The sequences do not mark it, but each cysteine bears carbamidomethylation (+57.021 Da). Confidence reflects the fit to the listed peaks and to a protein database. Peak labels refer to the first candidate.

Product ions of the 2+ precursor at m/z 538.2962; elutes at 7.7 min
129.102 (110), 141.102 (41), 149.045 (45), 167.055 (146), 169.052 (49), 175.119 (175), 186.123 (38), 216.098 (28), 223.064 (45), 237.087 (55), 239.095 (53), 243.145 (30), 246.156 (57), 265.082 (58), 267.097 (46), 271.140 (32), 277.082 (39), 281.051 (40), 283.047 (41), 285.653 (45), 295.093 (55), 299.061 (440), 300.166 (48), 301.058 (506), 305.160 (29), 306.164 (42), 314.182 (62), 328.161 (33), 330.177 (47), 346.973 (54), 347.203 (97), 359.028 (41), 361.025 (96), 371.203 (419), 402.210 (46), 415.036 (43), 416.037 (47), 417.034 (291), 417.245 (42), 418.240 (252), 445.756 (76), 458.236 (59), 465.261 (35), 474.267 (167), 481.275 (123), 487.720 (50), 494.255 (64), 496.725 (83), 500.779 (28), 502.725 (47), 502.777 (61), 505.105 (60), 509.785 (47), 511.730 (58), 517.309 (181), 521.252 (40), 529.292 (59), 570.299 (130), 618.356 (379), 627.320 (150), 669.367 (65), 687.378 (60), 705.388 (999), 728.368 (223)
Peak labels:
- 175.119: y1
- 246.156: y2
- 271.140: b5-H2O++
- 300.166: GK(gg) internal
- 330.177: y3-NH3
- 347.203: y3
- 371.203: b3
- 418.240: y4
- 458.236: b4
- 465.261: y8-H2O++
- 474.267: y8++
- 502.777: y9++
- 517.309: y5
- 529.292: precursor-H2O++
- 618.356: y6
- 687.378: y7-H2O
- 705.388: y7
Possible sequences:
* AGK(gg)STVATAR, confident
Modified residues: a diglycine remnant of ubiquitin on K3; Calculated mass: 1074.5782 Da; Precursor error: -0.3 ppm; Bond coverage: 9 of 9; From protein: 60s ribosomal protein l17 l23 (A0A0F7SFQ5); Precursor neutral mass: 1074.578 Da

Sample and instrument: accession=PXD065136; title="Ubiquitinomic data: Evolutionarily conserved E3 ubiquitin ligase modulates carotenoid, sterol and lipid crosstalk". The biological material was derived from Phaffia rhodozyma. Sample conditions: strain: CBS 6938; genotype: wild type; material: cells; time: 12 h culture; extract: K-ε-GG ubiquitin remnant peptide enrichment. Enzyme: trypsin. The instrument in this experiment was Q Exactive HF-X; ions were fragmented by HCD.